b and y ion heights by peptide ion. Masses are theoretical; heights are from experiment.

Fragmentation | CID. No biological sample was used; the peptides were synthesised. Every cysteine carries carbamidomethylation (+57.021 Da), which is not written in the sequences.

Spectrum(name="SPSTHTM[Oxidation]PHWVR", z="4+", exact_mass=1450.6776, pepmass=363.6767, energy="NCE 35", mz_array=[185.092,230.637,255.619,274.187,314.825,331.480,347.693,394.194,421.211,423.205,426.529,428.187,455.556,460.267,471.734,496.716,540.264,590.788,639.290], intensity_array=[81,58,23,35,35,35,290,46,35,999,70,23,883,81,70,23,35,12,35], assignment=["b2","y3^2","b5^2","y2","y7^3","b9^3","y5^2","y9^3","y6^2","y10^3","b11^3","b8^2","y11^3","y3","y7^2","b9^2","y8^2","y9^2","b11^2"])

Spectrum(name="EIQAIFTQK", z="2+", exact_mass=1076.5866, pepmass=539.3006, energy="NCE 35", mz_array=[243.134,275.171,354.208,371.193,376.219,418.237,442.230,523.287,555.314,636.372,702.382,707.409,835.467], intensity_array=[30,10,40,30,170,120,40,999,70,220,40,230,150], assignment=["b2","y2","y6^2","b3","y3","y7^2","b4","y4","b5","y5","b6","y6","y7"])

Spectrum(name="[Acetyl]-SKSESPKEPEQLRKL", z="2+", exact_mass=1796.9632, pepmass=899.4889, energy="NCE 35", mz_array=[345.177,416.298,442.272,474.219,506.793,529.382,561.251,570.840,619.367,635.302,657.441,658.304,662.883,769.894,770.920,786.483,833.942,834.968,883.536,915.442,1012.579,1140.674,1141.537,1237.726,1269.596,1324.758,1382.680,1453.801,1540.833], intensity_array=[20,30,10,40,20,50,60,80,50,10,110,60,70,100,260,110,450,160,999,170,230,10,100,549,30,220,20,50,20], assignment=["b3","y3","y7^2","b4","y8^2","y4","b5","y9^2","y10^2","b11^2","y5","b6","y11^2","b13^2","y13^2","y6","b14^2","y14^2","y7","b8","y8","y9","b10","y10","b11","y11","b12","y12","y13"])